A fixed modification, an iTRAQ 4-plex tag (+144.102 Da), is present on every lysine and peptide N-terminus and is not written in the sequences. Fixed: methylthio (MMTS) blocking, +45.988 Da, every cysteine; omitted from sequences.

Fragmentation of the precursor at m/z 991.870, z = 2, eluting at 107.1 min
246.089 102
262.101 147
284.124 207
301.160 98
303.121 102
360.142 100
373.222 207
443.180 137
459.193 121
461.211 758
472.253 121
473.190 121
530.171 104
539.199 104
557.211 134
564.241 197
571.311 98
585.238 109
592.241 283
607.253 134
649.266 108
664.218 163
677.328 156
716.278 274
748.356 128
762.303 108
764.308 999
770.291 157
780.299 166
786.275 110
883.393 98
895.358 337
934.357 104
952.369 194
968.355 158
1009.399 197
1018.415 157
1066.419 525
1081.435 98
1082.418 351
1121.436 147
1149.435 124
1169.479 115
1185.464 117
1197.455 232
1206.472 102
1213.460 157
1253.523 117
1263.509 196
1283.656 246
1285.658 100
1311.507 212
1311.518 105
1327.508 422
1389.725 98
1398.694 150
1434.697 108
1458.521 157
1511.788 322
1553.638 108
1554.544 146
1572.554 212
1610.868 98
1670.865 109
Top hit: SGGDMGDMGGGMGGM[+15.9949]GGMGGF
Confidence in the match: 65%
Lower-ranked matches: SGGDMGDMGGGM[+15.9949]GGMGGMGGF - 20%; SGGDMGDMGGGMGGMGGM[+15.9949]GGF - 10%
Neutral mass: 1981.725 Da
Fragment ions (best match): 786.275 (y9) | 461.211 (b4) | 592.241 (b5) | 649.266 (b6) | 764.308 (b7) | 895.358 (b8) | 952.369 (b9) | 1009.399 (b10) | 1066.419 (b11) | 1197.455 (b12) | 1311.507 (b14) | 1458.521 (b15) | 1572.554 (b17) | 934.357 (b9-18) | 1554.544 (b17-18)

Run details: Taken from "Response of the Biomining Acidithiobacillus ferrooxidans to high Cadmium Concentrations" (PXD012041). Sample: Acidithiobacillus ferrooxidans ATCC 53993. Sample details: strain: ATCC 53993; material: cells; itraq mix: control (114), adapted to 100 mM CdSO4 (115), 60 min shock in 75 mM CdSO4 (116). The proteins underwent trypsin digestion. The mass spectrometer used for acquisition was TripleTOF 5600.